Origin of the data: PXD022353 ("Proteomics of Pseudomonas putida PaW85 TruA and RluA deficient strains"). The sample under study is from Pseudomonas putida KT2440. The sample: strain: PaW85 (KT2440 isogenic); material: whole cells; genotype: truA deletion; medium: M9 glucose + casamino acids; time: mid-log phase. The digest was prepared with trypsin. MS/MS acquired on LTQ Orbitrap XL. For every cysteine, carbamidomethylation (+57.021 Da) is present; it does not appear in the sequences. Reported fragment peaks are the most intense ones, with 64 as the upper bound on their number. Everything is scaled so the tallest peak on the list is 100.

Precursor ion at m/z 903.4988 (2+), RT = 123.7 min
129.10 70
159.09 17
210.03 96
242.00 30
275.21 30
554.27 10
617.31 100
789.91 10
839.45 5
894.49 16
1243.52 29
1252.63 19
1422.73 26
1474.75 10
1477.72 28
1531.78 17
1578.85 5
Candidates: {"KVGVGLGTNYEQWVKK": 0.90}
Molecular formula: C83H132N22O23
Error: -0.3 ppm
Matched intensity: 40%
Backbone bonds with an ion: 5 of 15
From protein: Periplasmic cystine-binding protein (fliY, Q88RA6)
Measured neutral mass: 1804.983 Da
Residues whose order the peaks leave open: G3-V4, G5-L6, G7-V14
Fragment annotation:
129.10 70 y1-H2O
159.09 17 W immonium
210.03 96 unknown
242.00 30 unknown
275.21 30 y2
554.27 10 unknown
617.31 100 unknown
789.91 10 y14++
839.45 5 y15++
894.49 16 precursor-H2O++
1243.52 29 unknown
1252.63 19 y10
1422.73 26 y12
1474.75 10 unknown
1477.72 28 unknown
1531.78 17 b14
1578.85 5 unknown